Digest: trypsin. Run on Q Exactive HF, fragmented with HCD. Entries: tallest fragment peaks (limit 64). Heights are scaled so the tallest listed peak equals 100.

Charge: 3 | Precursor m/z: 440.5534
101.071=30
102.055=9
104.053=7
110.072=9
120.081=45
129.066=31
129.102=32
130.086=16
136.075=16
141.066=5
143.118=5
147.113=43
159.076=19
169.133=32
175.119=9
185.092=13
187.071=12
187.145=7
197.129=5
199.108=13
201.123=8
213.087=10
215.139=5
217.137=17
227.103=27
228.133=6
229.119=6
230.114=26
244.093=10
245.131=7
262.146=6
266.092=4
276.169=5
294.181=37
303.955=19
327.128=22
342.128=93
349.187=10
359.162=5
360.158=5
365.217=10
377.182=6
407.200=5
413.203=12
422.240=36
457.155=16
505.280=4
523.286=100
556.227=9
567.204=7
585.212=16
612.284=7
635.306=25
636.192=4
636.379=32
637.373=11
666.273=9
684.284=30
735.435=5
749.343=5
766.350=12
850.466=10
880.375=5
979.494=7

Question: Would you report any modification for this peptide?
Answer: No, none to report.

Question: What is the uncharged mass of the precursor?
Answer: Subtract 1.00728 from the m/z and multiply the result by 3: 1318.638 Da.

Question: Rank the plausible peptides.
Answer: GADPEDVITGAFK [very strong]

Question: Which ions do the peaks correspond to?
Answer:
| m/z | ion |
|---|---|
| 101.071 | a2 |
| 102.055 | imm E |
| 120.081 | imm F |
| 129.066 | b2 |
| 129.102 | y1-H2O |
| 130.086 | y1-NH3 |
| 141.066 | TG-H2O internal |
| 147.113 | y1 |
| 159.076 | TG internal |
| 185.092 | DP-CO internal |
| 187.071 | AD internal |
| 187.145 | IT-CO internal |
| 197.129 | IT-H2O internal |
| 199.108 | PE-CO internal |
| 213.087 | DP internal |
| 215.139 | IT internal |
| 227.103 | PE internal |
| 230.114 | TGA internal |
| 244.093 | b3 |
| 262.146 | y5 2+ |
| 276.169 | y2-H2O |
| 294.181 | y2 |
| 342.128 | DPE internal |
| 365.217 | y3 |
| 377.182 | TGAF internal |
| 422.240 | y4 |
| 457.155 | DPED internal |
| 505.280 | y5-H2O |
| 523.286 | y5 |
| 567.204 | b6-H2O |
| 585.212 | b6 |
| 636.379 | y6 |
| 666.273 | b7-H2O |
| 684.284 | b7 |
| 735.435 | y7 |
| 850.466 | y8 |

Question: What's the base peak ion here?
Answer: The peak at m/z 523.286 belongs to y5, i.e. the last 5 residues (TGAFK), charge 1+.